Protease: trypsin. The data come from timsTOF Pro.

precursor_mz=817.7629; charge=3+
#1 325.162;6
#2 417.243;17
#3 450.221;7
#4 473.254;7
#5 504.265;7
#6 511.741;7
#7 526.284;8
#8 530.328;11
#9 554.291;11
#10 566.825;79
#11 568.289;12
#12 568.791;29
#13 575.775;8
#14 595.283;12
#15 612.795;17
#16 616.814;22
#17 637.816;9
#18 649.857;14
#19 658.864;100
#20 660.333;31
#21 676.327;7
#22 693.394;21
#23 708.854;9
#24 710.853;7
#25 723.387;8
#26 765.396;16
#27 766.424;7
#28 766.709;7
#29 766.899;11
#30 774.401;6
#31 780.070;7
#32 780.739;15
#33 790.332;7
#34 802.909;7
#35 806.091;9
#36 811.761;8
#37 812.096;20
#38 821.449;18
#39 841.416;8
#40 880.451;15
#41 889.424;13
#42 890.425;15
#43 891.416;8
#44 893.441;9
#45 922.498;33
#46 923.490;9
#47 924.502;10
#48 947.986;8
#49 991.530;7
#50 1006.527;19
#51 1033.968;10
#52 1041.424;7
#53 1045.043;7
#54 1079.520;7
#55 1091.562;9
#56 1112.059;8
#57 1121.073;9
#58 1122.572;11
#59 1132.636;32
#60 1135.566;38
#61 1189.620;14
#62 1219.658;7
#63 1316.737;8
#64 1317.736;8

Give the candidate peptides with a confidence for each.
* LPFDKYELEPSPLTQYILER (firm, 99%)

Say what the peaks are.
y3 at 417.243, y4 at 530.328, y9(2+) at 566.825, b9(2+) at 568.289, b10(2+) at 616.814, y11-H2O(2+) at 649.857, y11(2+) at 658.864, b11(2+) at 660.333, y5 at 693.394, b12(2+) at 708.854, y12(2+) at 723.387, b13(2+) at 765.396, y19(3+) at 780.070, precursor-H2O(3+) at 811.761, precursor-NH3(3+) at 812.096, y6 at 821.449, b7 at 893.441, y7 at 922.498, b8 at 1006.527, y18-H2O(2+) at 1112.059, y18(2+) at 1121.073, y9 at 1132.636, b9 at 1135.566, y10 at 1219.658, y11 at 1316.737, y11 M+1 at 1317.736